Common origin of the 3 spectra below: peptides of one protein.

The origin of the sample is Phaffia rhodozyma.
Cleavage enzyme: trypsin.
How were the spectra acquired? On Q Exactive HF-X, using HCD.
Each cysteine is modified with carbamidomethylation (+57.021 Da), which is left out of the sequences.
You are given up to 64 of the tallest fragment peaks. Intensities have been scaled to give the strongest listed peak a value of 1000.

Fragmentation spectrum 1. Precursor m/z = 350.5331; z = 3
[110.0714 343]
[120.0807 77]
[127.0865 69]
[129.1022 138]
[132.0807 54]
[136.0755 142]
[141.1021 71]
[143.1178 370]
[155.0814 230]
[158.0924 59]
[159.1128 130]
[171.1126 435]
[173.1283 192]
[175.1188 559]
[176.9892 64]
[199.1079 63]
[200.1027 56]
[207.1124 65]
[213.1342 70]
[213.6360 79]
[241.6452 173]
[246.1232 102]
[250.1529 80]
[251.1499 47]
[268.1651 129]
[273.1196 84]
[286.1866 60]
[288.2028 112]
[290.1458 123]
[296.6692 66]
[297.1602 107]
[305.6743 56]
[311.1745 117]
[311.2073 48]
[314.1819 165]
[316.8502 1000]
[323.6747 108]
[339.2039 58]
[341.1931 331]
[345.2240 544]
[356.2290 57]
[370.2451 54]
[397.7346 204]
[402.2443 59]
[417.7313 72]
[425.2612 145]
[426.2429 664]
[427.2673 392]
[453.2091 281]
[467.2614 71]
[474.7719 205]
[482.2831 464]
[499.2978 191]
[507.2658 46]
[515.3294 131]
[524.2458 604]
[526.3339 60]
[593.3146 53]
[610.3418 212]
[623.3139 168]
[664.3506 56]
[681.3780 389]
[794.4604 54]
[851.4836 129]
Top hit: TPGLAQHGIR (secure, 99%)
Peak identities: 316.85 [y9+++], 426.24 [y8++], 175.12 [y1+], 345.22 [y3+], 482.28 [y4+], 171.11 [a2+], 681.38 [y6+], 110.07 [imm H], 341.19 [y6++], 155.08 [internal PG], 610.34 [y5+], 474.77 [y9++], 397.73 [y7++], 241.65 [y4++], 851.48 [y8+], 268.17 [internal PGL], 288.20 [y2+], 297.16 [y5-NH3++], 417.73 [y8-NH3++], 467.26 [internal PGLAQ], 127.09 [internal PG-CO], 199.11 [b2+], 158.09 [y1-NH3+], 339.20 [internal PGLA], 200.10 [internal AQ], 664.35 [y6-NH3+], 305.67 [y5++], 794.46 [y7+], 593.31 [y5-NH3+]

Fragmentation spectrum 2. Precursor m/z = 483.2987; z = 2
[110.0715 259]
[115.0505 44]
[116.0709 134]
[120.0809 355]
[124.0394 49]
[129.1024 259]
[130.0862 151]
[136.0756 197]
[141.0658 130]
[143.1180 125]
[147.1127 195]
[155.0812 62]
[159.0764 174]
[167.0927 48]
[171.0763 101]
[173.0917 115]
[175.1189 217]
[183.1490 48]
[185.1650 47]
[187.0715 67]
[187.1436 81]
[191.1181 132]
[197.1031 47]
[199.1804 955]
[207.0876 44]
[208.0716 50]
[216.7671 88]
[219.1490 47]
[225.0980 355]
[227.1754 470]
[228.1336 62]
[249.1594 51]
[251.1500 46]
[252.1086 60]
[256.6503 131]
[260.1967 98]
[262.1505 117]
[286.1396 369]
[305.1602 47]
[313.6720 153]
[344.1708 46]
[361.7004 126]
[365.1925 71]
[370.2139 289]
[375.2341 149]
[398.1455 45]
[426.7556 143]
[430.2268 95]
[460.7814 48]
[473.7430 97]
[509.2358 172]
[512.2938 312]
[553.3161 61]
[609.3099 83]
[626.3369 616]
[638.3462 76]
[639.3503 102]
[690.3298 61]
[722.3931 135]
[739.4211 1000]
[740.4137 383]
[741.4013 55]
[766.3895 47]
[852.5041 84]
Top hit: LIINHLSR (secure, 99%)
Peak identities: 739.42 [y6+], 199.18 [a2+], 626.34 [y5+], 227.18 [b2+], 512.29 [y4+], 370.21 [y6++], 110.07 [imm H], 175.12 [y1+], 313.67 [y5++], 375.23 [y3+], 426.76 [y7++], 722.39 [y6-NH3+], 256.65 [y4++], 361.70 [y6-NH3++], 262.15 [y2+], 852.50 [y7+], 609.31 [y5-NH3+], 365.19 [internal INH], 228.13 [internal IN], 252.11 [internal NH], 305.16 [y5-NH3++], 251.15 [internal HL]

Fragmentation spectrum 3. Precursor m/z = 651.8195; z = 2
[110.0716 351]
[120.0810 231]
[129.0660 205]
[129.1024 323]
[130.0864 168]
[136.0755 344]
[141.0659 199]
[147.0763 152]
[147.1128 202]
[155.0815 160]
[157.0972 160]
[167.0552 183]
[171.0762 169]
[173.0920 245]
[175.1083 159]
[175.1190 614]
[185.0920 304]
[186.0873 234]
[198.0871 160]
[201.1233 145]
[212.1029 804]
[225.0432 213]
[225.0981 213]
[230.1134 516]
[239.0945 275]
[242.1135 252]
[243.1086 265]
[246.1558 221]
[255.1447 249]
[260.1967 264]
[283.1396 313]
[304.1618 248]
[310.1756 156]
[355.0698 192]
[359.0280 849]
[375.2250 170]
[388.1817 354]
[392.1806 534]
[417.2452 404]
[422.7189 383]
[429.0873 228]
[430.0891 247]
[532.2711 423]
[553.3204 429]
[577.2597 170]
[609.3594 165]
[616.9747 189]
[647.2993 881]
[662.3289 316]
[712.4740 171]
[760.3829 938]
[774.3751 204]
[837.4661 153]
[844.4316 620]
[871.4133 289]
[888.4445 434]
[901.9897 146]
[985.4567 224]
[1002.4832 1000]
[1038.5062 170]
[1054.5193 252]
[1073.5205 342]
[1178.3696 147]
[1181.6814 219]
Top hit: GATANQLDDLER (secure, 99%)
Peak identities: 1002.48 [y8+], 760.38 [y6+], 647.30 [y5+], 212.10 [b3-H2O+], 175.12 [y1+], 230.11 [b3+], 888.44 [y7+], 532.27 [y4+], 417.25 [y3+], 1073.52 [y9+], 283.14 [b4-H2O+], 871.41 [y7-NH3+], 304.16 [y2+], 985.46 [y8-NH3+], 129.07 [b2+]

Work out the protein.
CCT-theta (A0A0F7SXH2).

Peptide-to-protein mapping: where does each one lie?
LIINHLSR (53-60), GATANQLDDLER (379-390), TPGLAQHGIR (430-439).

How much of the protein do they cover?
Covered residues: 30/544 (6%).